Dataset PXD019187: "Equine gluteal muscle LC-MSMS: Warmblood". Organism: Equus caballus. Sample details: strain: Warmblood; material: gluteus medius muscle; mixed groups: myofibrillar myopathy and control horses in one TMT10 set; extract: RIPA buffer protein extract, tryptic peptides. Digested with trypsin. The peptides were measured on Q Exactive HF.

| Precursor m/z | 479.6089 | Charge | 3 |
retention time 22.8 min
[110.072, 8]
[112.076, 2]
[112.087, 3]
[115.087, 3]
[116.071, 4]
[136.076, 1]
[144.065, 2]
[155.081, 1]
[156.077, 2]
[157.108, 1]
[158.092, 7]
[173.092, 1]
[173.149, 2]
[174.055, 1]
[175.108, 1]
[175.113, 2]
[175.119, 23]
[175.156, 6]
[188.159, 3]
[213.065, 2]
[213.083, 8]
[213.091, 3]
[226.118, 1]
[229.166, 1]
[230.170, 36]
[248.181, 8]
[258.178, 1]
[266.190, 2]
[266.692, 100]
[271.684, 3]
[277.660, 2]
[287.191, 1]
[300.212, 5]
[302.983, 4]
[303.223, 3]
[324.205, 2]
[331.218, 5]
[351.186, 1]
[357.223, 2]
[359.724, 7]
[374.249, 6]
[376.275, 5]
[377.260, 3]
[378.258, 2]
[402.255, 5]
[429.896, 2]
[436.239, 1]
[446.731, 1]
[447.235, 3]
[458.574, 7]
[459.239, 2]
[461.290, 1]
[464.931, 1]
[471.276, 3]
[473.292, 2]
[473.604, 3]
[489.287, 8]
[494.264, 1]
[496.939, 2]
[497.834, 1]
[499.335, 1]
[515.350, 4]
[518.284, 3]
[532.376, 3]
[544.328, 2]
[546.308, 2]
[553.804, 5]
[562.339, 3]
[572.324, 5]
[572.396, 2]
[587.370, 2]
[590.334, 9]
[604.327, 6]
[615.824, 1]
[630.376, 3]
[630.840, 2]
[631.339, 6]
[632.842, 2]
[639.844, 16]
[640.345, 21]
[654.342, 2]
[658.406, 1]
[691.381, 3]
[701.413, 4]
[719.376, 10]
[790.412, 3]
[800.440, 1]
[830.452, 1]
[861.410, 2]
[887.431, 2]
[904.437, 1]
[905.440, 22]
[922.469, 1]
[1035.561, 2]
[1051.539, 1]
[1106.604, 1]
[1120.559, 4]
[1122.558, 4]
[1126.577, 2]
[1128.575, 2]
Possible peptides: {"(tmt)-TASTEADK(tmt)R": 0.99}
PTMs: a TMT 6/10/11-plex tag on the N-terminus and a TMT 6/10/11-plex tag on K8
Elemental formula: C54[13C]8H107N15[15N]2O21
Precursor mass error: +0.8 ppm
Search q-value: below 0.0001
Protein: Thimet oligopeptidase (THOP1, A0A9L0TP23)
Order not fixed by the main ion series: none
Labelled peaks: 112.087 [immonium R-17], 157.108 [y1-18], 158.092 [y1-17], 175.119 [y1], 230.170 [tag ion], 258.178 [y2-17(2+)], 266.692 [y2(2+)], 303.223 [a1], 324.205 [y3(2+)], 331.218 [b1], 359.724 [y4(2+)], 402.255 [b2], 461.290 [a3], 471.276 [b3-18], 473.292 [DK(tmt) internal], 473.604 [precursor-18(3+)], 489.287 [b3], 515.350 [y2-17], 518.284 [y7(2+)], 532.376 [y2], 544.328 [ADK(tmt) internal], 553.804 [y8(2+)], 562.339 [a4], 572.324 [b4-18], 590.334 [b4], 630.376 [y3-17], 691.381 [a5], 701.413 [y4-17], 719.376 [b5], 790.412 [b6], 830.452 [y5-17], 887.431 [b7-18], 905.440 [b7], 1035.561 [y7], 1106.604 [y8]